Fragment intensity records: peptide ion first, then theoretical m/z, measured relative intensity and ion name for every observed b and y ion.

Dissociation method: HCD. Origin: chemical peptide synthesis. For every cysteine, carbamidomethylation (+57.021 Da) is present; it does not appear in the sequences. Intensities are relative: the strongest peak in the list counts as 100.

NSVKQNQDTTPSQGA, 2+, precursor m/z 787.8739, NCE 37
pic 147.076 / 6 <y2>
pic 202.082 / 22 <b2>
pic 275.135 / 26 <y3>
pic 301.151 / 24 <b3>
pic 362.167 / 14 <y4>
pic 429.246 / 2 <b4>
pic 459.220 / 100 <y5>
pic 508.244 / 2 <b9++>
pic 557.304 / 18 <b5>
pic 560.267 / 10 <y6>
pic 671.347 / 9 <b6>
pic 914.433 / 9 <b8>
pic 1015.480 / 2 <b9>
pic 1116.528 / 9 <b10>
pic 1274.597 / 2 <y12>

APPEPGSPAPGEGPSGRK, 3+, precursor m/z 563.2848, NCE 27
pic 147.113 / 1 <y1>
pic 169.097 / 20 <b2>
pic 266.150 / 1 <b3>
pic 272.664 / 2 <y5++>
pic 301.174 / 5 <y6++>
pic 360.235 / 1 <y3>
pic 365.696 / 1 <y7++>
pic 395.193 / 8 <b4>
pic 442.733 / 37 <y9++>
pic 478.251 / 1 <y10++>
pic 492.245 / 1 <b5>
pic 526.778 / 8 <y11++>
pic 544.320 / 4 <y5>
pic 549.267 / 1 <b6>
pic 570.294 / 2 <y12++>
pic 598.805 / 2 <y13++>
pic 601.342 / 6 <y6>
pic 636.299 / 10 <b7>
pic 647.331 / 100 <y14++>
pic 711.852 / 4 <y15++>
pic 730.384 / 1 <y7>
pic 760.379 / 53 <y16++>
pic 787.406 / 4 <y8>
pic 804.389 / 9 <b9>
pic 884.458 / 11 <y9>
pic 955.496 / 1 <y10>
pic 958.463 / 1 <b11>
pic 1052.548 / 1 <y11>
pic 1087.505 / 1 <b12>
pic 1293.655 / 1 <y14>

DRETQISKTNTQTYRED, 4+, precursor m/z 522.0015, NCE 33
pic 134.045 / 12 <y1>
pic 251.616 / 3 <b4++>
pic 263.087 / 2 <y2>
pic 272.135 / 5 <b2>
pic 291.630 / 3 <y4++>
pic 315.646 / 9 <b5++>
pic 342.153 / 5 <y5++>
pic 372.188 / 3 <b6++>
pic 401.178 / 14 <b3>
pic 415.704 / 2 <b7++>
pic 419.188 / 17 <y3>
pic 425.549 / 2 <b11+++>
pic 448.213 / 2 <y11+++>
pic 468.236 / 2 <b12+++>
pic 502.226 / 28 <b4>
pic 530.275 / 7 <b9++>
pic 582.252 / 47 <y4>
pic 587.297 / 16 <b10++>
pic 628.299 / 5 <y10++>
pic 630.284 / 71 <b5>
pic 637.820 / 14 <b11++>
pic 671.815 / 20 <y11++>
pic 683.299 / 100 <y5>
pic 701.850 / 5 <b12++>
pic 728.357 / 9 <y12++>
pic 743.368 / 20 <b6>
pic 811.358 / 9 <y6>
pic 830.400 / 8 <b7>
pic 912.406 / 3 <y7>
pic 958.495 / 3 <b8>
pic 1026.449 / 3 <y8>
pic 1127.496 / 6 <y9>

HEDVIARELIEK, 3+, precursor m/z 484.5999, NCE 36
pic 147.113 / 67 <y1>
pic 267.109 / 54 <b2>
pic 276.155 / 15 <y2>
pic 382.136 / 26 <b3>
pic 411.217 / 15 <b7++>
pic 475.738 / 86 <b8++>
pic 481.204 / 26 <b4>
pic 532.280 / 100 <b9++>
pic 588.822 / 18 <b10++>
pic 593.346 / 5 <y10++>
pic 594.288 / 5 <b5>
pic 653.344 / 4 <b11++>
pic 657.867 / 14 <y11++>
pic 858.504 / 13 <y7>
pic 950.469 / 7 <b8>
pic 971.588 / 4 <y8>
pic 1063.553 / 20 <b9>

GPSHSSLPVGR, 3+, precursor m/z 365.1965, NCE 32
pic 155.081 / 2 <b2>
pic 175.119 / 17 <y1>
pic 214.634 / 50 <y4++>
pic 232.140 / 25 <y2>
pic 271.176 / 1 <y5++>
pic 277.122 / 1 <b6++>
pic 331.209 / 44 <y3>
pic 379.172 / 3 <b4>
pic 428.262 / 100 <y4>
pic 466.204 / 2 <b5>
pic 541.346 / 1 <y5>
pic 553.237 / 7 <b6>
pic 628.378 / 2 <y6>
pic 666.321 / 7 <b7>
pic 715.410 / 3 <y7>